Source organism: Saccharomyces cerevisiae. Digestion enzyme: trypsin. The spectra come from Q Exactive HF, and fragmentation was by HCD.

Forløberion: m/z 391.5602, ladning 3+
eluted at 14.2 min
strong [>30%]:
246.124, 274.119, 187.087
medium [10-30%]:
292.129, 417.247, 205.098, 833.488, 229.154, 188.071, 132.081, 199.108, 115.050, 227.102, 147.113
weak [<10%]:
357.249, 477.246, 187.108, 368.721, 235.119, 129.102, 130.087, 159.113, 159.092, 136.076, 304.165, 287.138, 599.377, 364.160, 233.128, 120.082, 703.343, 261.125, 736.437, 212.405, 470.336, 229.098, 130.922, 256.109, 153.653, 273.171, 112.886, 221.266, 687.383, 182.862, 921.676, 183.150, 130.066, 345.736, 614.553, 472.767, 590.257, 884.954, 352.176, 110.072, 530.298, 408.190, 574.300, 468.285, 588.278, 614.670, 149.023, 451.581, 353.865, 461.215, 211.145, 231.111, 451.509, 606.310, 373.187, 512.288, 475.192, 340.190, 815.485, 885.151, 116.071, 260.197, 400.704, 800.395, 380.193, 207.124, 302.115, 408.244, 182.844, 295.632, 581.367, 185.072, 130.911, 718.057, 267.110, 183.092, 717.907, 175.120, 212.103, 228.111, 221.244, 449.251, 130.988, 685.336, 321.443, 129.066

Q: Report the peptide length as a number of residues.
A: A total of 10 residues.

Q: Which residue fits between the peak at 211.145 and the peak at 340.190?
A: Measured gap 129.045 versus residue mass 129.043: a match to glutamate (E).

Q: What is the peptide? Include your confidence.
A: IPEPHELPLK
Confidence: 99%
Also possible: none found

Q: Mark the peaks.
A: 110.07 is Imm-H | 129.10 is y1-H2O | 130.09 is y1-NH3 | 147.11 is y1 | 183.15 is a2 | 211.15 is b2 | 260.20 is y2 | 340.19 is b3 | 352.18 is b6^2 | 353.87 is y9^3 | 357.25 is y3 | 368.72 is y6^2 | 408.24 is y7-H2O^2 | 417.25 is y7^2 | 470.34 is y4 | 472.77 is y8-H2O^2 | 530.30 is y9^2 | 574.30 is b5 | 581.37 is y5-H2O | 599.38 is y5 | 685.34 is b6-H2O | 703.34 is b6 | 736.44 is y6 | 815.49 is y7-H2O | 833.49 is y7